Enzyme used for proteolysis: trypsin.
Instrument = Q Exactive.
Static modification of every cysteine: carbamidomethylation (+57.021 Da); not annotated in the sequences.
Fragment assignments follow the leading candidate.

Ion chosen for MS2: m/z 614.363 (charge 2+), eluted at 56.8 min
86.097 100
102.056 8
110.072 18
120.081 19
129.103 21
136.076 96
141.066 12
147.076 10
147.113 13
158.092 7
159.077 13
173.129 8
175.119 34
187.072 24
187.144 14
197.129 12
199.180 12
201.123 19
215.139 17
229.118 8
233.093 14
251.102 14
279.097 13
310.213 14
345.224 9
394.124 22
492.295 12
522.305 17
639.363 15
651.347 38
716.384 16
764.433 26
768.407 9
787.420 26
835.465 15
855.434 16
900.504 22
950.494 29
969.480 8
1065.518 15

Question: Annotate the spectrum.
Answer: {"86.097": "Imm-L/I", "175.119": "y1", "787.420": "y7", "900.504": "y8", "120.081": "Imm-F", "110.072": "Imm-H", "215.139": "b2", "716.384": "y6", "187.144": "a2", "310.213": "b3-H2O", "197.129": "b2-H2O", "158.092": "y1-NH3"}

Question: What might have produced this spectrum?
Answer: ITIIATGFVHR [almost certain, 99%]